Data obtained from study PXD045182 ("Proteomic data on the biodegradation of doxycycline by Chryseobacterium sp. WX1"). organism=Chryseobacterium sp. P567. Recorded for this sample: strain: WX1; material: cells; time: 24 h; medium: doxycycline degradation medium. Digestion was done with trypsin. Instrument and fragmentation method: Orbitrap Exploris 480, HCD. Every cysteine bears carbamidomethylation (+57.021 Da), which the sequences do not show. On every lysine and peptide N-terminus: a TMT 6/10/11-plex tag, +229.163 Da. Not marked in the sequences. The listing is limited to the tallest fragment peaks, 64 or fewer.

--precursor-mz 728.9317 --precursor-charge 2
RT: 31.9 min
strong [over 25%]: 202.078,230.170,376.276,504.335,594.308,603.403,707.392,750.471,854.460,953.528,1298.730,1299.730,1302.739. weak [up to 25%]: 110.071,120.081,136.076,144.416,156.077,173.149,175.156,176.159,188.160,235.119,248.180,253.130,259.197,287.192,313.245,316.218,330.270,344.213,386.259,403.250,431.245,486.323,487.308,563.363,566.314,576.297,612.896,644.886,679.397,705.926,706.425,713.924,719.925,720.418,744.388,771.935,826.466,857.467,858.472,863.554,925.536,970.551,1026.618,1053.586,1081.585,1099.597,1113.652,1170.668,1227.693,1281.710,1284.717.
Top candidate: GGSYLFVQK
Chance of being right: 99%
Modified residues: only the fixed ones
Chemical formula: C63[13C]8H111N13[15N]2O17
Calculated monoisotopic mass: 1455.8491 Da
Precursor mass error: -0.2 ppm
Bond coverage: 8 of 8
Neutral mass: 1455.849 Da
Order taken from the database: none
Explained peaks:
120.081 → immonium F
136.076 → immonium Y
230.170 → cleaved tag
259.197 → a1
287.192 → b1
316.218 → a2
344.213 → b2
376.276 → y1
403.250 → a3
431.245 → b3
486.323 → y2-H2O
487.308 → y2-NH3
504.335 → y2
566.314 → a4
576.297 → b4-H2O
594.308 → b4
603.403 → y3
679.397 → a5
707.392 → b5
719.925 → precursor-H2O(2+)
720.418 → precursor-NH3(2+)
750.471 → y4
826.466 → a6
854.460 → b6
863.554 → y5
925.536 → a7
953.528 → b7
1026.618 → y6
1053.586 → a8
1081.585 → b8
1113.652 → y7
1170.668 → y8